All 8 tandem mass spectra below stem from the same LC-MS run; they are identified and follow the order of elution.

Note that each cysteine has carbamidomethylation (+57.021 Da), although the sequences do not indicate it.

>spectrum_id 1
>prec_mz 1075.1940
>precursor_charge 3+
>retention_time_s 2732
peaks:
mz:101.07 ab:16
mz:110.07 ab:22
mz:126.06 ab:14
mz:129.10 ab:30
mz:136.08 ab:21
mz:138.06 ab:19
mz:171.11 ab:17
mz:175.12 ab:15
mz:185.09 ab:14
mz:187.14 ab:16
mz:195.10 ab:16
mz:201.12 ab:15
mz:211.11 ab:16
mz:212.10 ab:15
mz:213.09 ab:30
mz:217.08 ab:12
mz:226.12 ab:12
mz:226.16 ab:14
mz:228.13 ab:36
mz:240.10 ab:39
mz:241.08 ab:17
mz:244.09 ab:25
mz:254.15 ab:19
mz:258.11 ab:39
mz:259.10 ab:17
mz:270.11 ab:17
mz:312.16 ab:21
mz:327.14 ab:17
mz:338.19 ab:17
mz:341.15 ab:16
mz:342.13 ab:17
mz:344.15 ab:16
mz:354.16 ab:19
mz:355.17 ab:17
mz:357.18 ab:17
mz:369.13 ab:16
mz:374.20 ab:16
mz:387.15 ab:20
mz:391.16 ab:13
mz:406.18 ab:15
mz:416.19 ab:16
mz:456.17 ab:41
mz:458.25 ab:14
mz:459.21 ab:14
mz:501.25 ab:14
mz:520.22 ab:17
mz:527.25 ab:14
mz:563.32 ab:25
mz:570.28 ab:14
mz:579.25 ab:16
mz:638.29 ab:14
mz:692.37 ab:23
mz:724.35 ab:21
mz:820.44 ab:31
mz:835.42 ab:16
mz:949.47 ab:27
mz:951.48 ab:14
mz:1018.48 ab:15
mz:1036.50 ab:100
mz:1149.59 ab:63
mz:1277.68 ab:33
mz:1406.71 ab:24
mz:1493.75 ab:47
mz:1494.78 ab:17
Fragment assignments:
  101.07 imm. Q
  175.12 y1
  211.11 b2-NH3
  228.13 b2
  357.18 b3
  387.15 int(EQE)
  391.16 int(NEF)
  563.32 y4
  692.37 y5
  820.44 y6
  949.47 y7
  951.48 b8-H2O
  1018.48 y8-H2O
  1036.50 y8
  1149.59 y9
  1277.68 y10
  1406.71 y11
  1493.75 y12
Best match: VQEQELKNEFEQDLSEKLSEQELQFR 0.90
Mods: none
Intensity explained: 38%
Bonds covered: 12 of 25
Protein: MICOS complex subunit MIC60 (IMMT, G1SYR9)
Protein positions: 500-525
Species: Oryctolagus cuniculus

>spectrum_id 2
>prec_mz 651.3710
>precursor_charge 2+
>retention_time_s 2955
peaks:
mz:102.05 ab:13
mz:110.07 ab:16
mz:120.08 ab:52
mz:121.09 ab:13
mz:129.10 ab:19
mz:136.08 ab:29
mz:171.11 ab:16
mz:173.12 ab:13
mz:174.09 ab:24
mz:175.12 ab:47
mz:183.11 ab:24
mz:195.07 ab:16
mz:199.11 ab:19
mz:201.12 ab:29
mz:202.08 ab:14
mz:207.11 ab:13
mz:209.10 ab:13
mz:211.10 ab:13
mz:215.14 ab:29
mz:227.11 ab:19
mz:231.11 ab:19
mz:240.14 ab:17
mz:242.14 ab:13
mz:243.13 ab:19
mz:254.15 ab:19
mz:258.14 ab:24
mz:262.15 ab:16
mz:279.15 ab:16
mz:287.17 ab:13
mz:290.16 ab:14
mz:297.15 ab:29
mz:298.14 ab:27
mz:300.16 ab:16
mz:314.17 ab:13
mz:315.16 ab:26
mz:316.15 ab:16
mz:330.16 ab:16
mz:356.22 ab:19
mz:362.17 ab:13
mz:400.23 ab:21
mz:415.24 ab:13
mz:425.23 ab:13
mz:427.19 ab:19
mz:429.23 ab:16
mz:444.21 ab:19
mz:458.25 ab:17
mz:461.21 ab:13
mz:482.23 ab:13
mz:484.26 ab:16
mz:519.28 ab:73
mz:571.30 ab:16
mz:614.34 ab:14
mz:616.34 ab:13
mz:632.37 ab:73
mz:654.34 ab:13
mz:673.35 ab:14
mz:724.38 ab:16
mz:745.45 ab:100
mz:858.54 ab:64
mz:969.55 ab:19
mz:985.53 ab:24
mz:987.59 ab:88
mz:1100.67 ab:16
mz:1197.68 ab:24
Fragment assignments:
  102.05 imm. E
  171.11 int(LG)
  174.09 a2
  175.12 y1
  202.08 b2
  215.14 int(LE-CO)
  243.13 int(LE)
  258.14 int(LGS)
  262.15 y2
  287.17 a3
  297.15 b3-H2O
  298.14 b3-NH3
  315.16 b3
  356.22 int(LEI)
  427.19 b4-NH3
  444.21 b4
  519.28 y5
  632.37 y6
  745.45 y7
  858.54 y8
  969.55 y9-H2O
  987.59 y9
  1100.67 y10
Best match: NSLEILLGSISR 0.99
Mods: none
Intensity explained: 52%
Bonds covered: 8 of 11
Protein: COMM domain-containing protein 3 (COMMD3, G1SYY4)
Protein positions: 109-120
Species: Oryctolagus cuniculus

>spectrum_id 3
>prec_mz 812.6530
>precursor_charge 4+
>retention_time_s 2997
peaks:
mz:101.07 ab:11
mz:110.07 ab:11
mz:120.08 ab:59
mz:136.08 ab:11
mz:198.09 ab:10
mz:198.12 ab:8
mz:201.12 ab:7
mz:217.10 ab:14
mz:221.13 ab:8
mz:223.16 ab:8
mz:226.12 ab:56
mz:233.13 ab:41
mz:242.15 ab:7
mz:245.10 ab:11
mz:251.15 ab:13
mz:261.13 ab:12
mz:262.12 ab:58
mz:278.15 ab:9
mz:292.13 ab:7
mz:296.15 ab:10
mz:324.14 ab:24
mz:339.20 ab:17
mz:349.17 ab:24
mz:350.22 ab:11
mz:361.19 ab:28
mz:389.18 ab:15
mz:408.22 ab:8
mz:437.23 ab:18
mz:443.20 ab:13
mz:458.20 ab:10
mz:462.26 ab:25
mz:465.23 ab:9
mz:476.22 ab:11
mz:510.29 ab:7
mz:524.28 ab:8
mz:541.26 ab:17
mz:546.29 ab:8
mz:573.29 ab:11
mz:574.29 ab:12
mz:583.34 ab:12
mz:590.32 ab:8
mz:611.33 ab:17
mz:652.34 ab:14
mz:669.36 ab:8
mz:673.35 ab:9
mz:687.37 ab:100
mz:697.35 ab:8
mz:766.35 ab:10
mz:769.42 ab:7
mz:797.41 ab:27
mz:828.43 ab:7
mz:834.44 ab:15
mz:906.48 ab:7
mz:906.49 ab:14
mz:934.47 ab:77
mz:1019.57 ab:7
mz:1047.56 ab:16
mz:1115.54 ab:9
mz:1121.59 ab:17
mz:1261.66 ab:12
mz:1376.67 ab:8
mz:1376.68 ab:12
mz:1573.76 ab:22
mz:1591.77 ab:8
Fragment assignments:
  101.07 imm. Q
  110.07 imm. H
  120.08 imm. F
  136.08 imm. Y
  198.12 int(PQ-CO)
  201.12 int(VT)
  223.16 int(LH-CO)
  226.12 int(PQ)
  233.13 int(PY-CO)
  242.15 int(QL)
  245.10 b2-NH3
  251.15 int(LH)
  261.13 int(PY)
  262.12 b2
  296.15 int(HW-CO)
  324.14 int(HW)
  339.20 int(PQL)
  349.17 y3
  350.22 int(VLH)
  361.19 b3
  389.18 int(PYQ)
  437.23 int(LHW)
  462.26 y4
  476.22 int(PYQS)
  524.28 b8^2
  541.26 int(PQLSD)
  573.29 y5-NH3
  574.29 int(LHWH)
  583.34 a5
  590.32 y5
  611.33 b5
  669.36 y6-H2O
  687.37 y6
  769.42 a6
  797.41 b6
  834.44 y7
  906.48 a7
  934.47 b7
  1047.56 b8
  1121.59 y10
  1261.66 b10
  1376.67 b11
  1573.76 b13-H2O
  1591.77 b13
Best match: FNVLHWHIVDDQSFPYQSVTFPQLSDK 0.99
Mods: none
Intensity explained: 83%
Bonds covered: 15 of 26
Protein: Beta-hexosaminidase (HEXB, G1SNQ8)
Protein positions: 206-232
Species: Oryctolagus cuniculus

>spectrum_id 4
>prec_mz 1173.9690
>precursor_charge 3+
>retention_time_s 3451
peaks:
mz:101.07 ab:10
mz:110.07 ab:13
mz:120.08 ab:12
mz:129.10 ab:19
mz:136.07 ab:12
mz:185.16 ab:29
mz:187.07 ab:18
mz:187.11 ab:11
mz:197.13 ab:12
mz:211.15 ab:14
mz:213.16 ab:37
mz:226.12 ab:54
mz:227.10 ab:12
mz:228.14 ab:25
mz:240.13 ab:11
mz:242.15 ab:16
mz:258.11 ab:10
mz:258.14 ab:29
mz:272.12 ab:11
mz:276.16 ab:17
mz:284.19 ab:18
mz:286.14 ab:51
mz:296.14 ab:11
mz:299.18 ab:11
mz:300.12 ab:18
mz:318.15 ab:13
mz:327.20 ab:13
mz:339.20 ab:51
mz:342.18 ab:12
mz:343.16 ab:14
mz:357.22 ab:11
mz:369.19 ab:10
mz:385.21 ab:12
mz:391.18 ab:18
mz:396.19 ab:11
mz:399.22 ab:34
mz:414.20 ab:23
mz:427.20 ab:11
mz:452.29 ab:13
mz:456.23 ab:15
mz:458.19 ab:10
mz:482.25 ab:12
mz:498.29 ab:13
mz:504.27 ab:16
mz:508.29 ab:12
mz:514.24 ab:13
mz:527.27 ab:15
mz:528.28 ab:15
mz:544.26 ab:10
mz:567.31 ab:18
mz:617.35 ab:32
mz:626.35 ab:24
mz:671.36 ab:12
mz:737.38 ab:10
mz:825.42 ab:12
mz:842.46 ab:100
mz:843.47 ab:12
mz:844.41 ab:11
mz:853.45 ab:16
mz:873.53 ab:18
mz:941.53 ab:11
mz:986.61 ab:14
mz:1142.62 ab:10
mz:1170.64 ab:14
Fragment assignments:
  101.07 imm. Q
  110.07 imm. H
  129.10 y1-H2O
  136.07 imm. Y
  185.16 a2
  213.16 b2
  258.14 y2-H2O
  276.16 y2
  284.19 b3
  286.14 int(VAD)
  318.15 int(PGY)
  327.20 int(LNV)
  339.20 int(PQL)
  343.16 int(DVQ)
  385.21 int(VADV)
  391.18 y3
  399.22 b4
  452.29 int(PQLI)
  498.29 b5
  504.27 y4
  528.28 int(PGYPI)
  617.35 y5
  626.35 b6
  825.42 y7-NH3
  842.46 y7
  941.53 y8
  1142.62 b11-NH3
Best match: IVADVQIYSGLLHPGYPIMGQLNVVPQLIDEK 0.90
Mods: none
Intensity explained: 54%
Bonds covered: 11 of 31

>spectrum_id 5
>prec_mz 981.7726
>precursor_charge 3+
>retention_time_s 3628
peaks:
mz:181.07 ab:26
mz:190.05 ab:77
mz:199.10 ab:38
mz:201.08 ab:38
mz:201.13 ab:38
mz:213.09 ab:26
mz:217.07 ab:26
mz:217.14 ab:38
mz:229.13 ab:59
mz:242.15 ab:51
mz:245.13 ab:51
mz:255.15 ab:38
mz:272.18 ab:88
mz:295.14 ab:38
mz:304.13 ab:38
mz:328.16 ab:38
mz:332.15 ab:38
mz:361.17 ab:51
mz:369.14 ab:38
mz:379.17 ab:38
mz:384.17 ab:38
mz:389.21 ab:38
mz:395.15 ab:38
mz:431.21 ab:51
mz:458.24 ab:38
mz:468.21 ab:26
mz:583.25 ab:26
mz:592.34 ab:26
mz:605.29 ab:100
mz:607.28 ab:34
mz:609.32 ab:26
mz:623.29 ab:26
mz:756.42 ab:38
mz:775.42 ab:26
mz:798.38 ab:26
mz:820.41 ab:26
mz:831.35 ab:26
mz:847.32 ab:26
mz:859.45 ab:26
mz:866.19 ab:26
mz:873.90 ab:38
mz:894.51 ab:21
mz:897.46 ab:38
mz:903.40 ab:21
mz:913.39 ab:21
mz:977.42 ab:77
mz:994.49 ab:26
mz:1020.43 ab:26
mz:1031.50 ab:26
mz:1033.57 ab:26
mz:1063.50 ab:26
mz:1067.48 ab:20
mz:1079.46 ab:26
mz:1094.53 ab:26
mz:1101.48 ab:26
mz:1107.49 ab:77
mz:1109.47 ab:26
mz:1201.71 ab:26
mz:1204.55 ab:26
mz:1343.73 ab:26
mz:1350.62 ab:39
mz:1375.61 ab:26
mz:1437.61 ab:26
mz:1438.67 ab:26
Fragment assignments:
  190.05 b1
  255.15 y2-NH3
  272.18 y2
  458.24 y4
  820.41 b6-H2O
  831.35 y7-NH3
  873.90 y15^2
  977.42 y8
  1350.62 y11
  1437.61 y12
Best match: (ac)-M(ox)IQLFFTEEPPDSPFEEQDFGEPR 0.90
Mods: acetylation on the N-terminus and oxidation on M1
Intensity explained: 21%
Bonds covered: 7 of 23
Protein: Choline transporter-like protein (SLC44A5, A0A5F9C2E5)
Protein positions: 1-24
Species: Oryctolagus cuniculus

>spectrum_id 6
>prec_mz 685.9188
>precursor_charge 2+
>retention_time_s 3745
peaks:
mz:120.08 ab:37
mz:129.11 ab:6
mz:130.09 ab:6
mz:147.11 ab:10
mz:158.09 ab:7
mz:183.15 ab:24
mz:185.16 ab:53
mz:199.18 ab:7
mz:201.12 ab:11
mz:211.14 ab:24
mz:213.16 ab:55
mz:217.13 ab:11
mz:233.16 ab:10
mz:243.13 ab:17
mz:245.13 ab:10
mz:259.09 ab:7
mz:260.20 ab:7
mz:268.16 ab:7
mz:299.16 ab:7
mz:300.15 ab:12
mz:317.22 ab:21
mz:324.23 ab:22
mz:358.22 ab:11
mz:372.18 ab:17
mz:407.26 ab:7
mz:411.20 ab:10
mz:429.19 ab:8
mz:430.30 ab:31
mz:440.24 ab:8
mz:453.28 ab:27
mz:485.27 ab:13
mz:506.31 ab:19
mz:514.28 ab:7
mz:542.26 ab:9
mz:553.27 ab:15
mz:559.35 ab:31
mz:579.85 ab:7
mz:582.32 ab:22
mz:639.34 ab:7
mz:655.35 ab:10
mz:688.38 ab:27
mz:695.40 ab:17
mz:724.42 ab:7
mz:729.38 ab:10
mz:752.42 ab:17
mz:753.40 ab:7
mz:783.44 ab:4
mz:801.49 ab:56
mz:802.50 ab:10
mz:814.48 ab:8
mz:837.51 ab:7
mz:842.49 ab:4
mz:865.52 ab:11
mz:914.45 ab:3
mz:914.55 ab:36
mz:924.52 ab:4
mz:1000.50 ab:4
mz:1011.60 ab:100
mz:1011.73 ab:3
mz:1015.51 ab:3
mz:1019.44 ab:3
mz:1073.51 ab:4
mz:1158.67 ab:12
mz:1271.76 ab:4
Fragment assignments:
  120.08 imm. F
  147.11 y1
  185.16 a2
  211.14 int(PL)
  213.16 b2
  243.13 int(LE)
  259.09 int(EE)
  260.20 y2
  317.22 y3
  324.23 int(PLL)
  358.22 int(LFP)
  430.30 y4
  506.31 y9^2
  559.35 y5
  579.85 y10^2
  582.32 int(PLLEE)
  688.38 y6
  695.40 int(PLLEEL)
  801.49 y7
  914.55 y8
  1011.60 y9
  1158.67 y10
  1271.76 y11
Best match: VLFPLLEELGIK 0.99
Mods: none
Intensity explained: 63%
Bonds covered: 11 of 11
Protein: Protein disulfide-isomerase-like protein of the testis (PDILT, G1SWF9)
Protein positions: 422-433
Species: Oryctolagus cuniculus

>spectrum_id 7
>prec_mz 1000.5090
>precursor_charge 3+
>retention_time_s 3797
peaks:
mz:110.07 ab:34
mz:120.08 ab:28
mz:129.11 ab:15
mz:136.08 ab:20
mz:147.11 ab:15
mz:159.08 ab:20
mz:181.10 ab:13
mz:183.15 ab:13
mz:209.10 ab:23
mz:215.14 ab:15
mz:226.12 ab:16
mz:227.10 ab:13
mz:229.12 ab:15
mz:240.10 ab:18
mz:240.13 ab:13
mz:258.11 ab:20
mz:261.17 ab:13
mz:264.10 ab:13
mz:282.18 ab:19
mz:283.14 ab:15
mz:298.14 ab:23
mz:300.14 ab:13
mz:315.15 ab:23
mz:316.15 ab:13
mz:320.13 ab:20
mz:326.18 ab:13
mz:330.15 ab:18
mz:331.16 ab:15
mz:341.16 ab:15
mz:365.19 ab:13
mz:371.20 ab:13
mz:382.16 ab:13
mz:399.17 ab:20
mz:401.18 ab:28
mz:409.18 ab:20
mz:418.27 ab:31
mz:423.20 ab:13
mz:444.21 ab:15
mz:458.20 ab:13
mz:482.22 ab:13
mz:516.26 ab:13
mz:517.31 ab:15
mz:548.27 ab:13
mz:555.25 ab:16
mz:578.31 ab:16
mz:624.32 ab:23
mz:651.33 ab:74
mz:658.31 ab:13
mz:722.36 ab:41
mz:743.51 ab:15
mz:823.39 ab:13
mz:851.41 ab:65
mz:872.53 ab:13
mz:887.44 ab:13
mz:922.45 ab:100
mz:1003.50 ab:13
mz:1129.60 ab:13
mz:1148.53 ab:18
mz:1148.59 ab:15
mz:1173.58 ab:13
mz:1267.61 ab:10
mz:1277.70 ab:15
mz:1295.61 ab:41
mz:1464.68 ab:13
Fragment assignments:
  110.07 imm. H
  120.08 imm. F
  147.11 y1
  330.15 b3
  401.18 b4
  409.18 int(HAEA)
  418.27 y4
  444.21 int(SVEQ)
  651.33 b6
  722.36 b7
  743.51 y7
  851.41 b8
  922.45 b9
  1148.53 b11
  1295.61 b12
Best match: (pyro)-QFAAIHAEAPEFIEM(ox)SVEQEILVTGIK 0.90
Mods: cyclisation to pyroglutamate on the N-terminus and oxidation on M15
Intensity explained: 42%
Bonds covered: 11 of 26

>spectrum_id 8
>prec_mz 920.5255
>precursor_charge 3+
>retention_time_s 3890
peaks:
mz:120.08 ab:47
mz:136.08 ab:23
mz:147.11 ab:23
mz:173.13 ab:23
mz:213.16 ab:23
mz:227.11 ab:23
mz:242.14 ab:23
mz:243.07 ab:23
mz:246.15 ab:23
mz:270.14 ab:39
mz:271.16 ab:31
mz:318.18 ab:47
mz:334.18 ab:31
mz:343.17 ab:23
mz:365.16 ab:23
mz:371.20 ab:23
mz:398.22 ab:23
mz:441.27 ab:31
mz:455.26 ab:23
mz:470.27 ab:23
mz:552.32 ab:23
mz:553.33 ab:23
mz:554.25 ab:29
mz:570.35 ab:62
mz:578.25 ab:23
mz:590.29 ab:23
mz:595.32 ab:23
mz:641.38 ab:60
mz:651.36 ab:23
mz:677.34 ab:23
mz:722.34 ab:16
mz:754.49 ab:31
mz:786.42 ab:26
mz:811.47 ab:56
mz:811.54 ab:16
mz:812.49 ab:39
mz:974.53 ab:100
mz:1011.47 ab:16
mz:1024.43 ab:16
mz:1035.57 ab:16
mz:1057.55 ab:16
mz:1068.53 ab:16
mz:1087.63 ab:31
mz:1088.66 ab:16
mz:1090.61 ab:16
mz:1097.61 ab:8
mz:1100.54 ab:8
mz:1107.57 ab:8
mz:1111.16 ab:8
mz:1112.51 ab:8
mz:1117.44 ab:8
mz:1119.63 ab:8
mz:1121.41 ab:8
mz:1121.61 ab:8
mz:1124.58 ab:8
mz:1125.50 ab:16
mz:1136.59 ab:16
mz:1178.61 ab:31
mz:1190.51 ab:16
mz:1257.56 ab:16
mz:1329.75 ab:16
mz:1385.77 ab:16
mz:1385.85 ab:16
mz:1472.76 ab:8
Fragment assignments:
  120.08 imm. F
  136.08 imm. Y
  318.18 b3
  343.17 y3-NH3
  570.35 y5
  641.38 y6
  651.36 b6
  811.47 y8
  974.53 y9
  1087.63 y10
  1090.61 y23^2
  1119.63 b11
  1385.77 y14
Best match: AVFYVAAQLVGAIAGAGILYGLAPLNAR 0.90
Mods: none
Intensity explained: 34%
Bonds covered: 10 of 27

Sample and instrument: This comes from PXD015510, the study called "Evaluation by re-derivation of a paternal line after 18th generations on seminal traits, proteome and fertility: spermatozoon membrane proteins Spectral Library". Sample species: Oryctolagus cuniculus cuniculus. Sample details: strain: paternal line R; material: spermatozoa. The peptides result from digestion with trypsin. The data come from TripleTOF 5600.